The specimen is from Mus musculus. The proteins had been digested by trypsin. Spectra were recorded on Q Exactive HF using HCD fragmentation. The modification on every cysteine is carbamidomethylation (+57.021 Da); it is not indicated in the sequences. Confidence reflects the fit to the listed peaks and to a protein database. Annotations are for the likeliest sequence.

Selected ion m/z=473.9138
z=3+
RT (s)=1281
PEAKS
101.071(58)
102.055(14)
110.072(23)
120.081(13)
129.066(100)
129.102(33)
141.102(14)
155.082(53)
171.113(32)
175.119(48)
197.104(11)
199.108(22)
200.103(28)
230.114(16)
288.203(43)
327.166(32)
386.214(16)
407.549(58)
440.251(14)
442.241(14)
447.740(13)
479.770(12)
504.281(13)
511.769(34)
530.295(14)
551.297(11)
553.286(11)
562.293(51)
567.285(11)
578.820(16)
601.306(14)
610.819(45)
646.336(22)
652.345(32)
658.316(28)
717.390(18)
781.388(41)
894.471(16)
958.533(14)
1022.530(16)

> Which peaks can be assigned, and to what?
- 129.066: b2
- 407.549: y11 3+
- 101.071: a2
- 562.293: y10 2+
- 175.119: y1
- 610.819: y11 2+
- 781.388: y6
- 511.769: y9 2+
- 327.166: int. APTG
- 652.345: y5
- 171.113: int. PT-CO
- 200.103: b3
- 646.336: y12 2+
- 199.108: int. PT
- 717.390: y6-CH4SO
- 578.820: y11-CH4SO 2+
- 230.114: int. TGA
- 894.471: y7
- 1022.530: y9
- 530.295: y10-CH4SO 2+
- 102.055: immonium E
- 958.533: y9-CH4SO
- 440.251: int. PTGAI
- 447.740: y7 2+
- 479.770: y9-CH4SO 2+
- 551.297: y4
- 553.286: y10-H2O 2+

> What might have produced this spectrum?
GAAPTGAIETTM[Oxidation]KR 99%